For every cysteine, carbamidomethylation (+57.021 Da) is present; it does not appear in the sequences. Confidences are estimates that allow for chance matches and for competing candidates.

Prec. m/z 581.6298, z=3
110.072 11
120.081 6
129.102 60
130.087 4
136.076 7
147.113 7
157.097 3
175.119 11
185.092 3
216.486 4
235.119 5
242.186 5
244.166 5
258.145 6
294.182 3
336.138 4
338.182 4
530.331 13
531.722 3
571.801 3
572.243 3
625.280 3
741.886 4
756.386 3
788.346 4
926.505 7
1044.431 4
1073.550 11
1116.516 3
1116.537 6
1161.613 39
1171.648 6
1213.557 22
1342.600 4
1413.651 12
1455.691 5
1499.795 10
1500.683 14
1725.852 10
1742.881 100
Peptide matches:
1) NEGRDLAREGN[Deamidated]EIIR [0.65]
Measured neutral mass: 1741.868 Da
Marked peaks:
110.072 11 n/a
120.081 6 n/a
129.102 60 n/a
130.087 4 n/a
136.076 7 n/a
147.113 7 n/a
157.097 3 n/a
175.119 11 y1
185.092 3 n/a
216.486 4 n/a
235.119 5 n/a
242.186 5 n/a
244.166 5 n/a
258.145 6 n/a
294.182 3 n/a
336.138 4 n/a
338.182 4 n/a
530.331 13 y4
531.722 3 n/a
571.801 3 n/a
572.243 3 b5
625.280 3 n/a
741.886 4 y13-NH3++
756.386 3 n/a
788.346 4 n/a
926.505 7 n/a
1044.431 4 n/a
1073.550 11 n/a
1116.516 3 n/a
1116.537 6 n/a
1161.613 39 n/a
1171.648 6 y10
1213.557 22 b11
1342.600 4 b12
1413.651 12 n/a
1455.691 5 b13
1499.795 10 y13
1500.683 14 n/a
1725.852 10 n/a
1742.881 100 parent

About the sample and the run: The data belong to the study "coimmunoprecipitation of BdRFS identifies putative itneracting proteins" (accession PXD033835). The sample was prepared from Brachypodium distachyon. Peptides were produced with trypsin as the protease. Instrument = Q Exactive HF. Multiply charged fragments may be listed at their singly charged m/z, since the data were charge-deconvoluted.